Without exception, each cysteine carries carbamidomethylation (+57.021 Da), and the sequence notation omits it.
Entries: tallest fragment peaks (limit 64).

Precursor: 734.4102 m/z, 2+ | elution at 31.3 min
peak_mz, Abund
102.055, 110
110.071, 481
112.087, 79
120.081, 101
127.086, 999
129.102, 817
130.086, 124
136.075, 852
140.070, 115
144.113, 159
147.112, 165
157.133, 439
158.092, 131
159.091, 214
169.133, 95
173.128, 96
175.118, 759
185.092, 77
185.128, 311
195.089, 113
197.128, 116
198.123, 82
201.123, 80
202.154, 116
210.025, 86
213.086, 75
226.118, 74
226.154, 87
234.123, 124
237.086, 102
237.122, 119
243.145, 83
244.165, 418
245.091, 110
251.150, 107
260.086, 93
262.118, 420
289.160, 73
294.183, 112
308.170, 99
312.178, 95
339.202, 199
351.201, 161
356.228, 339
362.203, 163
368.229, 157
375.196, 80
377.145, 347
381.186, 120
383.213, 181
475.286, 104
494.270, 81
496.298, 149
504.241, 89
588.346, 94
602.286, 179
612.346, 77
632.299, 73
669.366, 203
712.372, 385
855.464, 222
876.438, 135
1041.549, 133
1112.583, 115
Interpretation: ALK[+43.0058]AWSVGHLSQK
Reliability: 90%
Also possible: n/a
Modified residues: carbamylation on K3
Calculated monoisotopic mass: 1466.7994 Da
Explained intensity: 34%
Bond coverage: 9 of 12
Protein's organism: Vicugna pacos
Precursor neutral mass: 1466.806 Da
Stretches of unproven order: A1-L2, S6-V7, S11-Q12
What each peak is:
- 147.112: y1+
- 362.203: y3+
- 475.286: y4+
- 612.346: y5+
- 669.366: y6+
- 855.464: y8+
- 1041.549: y9+
- 1112.583: y10+
- 185.128: b2+
- 356.228: b3+
- 129.102: y1-H2O+
- 130.086: y1-NH3+
- 339.202: b3-NH3+
- 157.133: a2+
- 308.170: int(GHL)
- 381.186: int(SVGH)
- 110.071: immonium H
- 159.091: immonium W

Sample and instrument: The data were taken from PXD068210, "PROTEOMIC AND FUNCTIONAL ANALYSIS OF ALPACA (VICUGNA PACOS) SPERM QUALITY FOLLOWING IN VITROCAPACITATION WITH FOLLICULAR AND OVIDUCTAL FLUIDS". The sample under study is from Vicugna pacos. The peptides result from digestion with trypsin. Acquisition details: instrument Q Exactive, fragmentation HCD.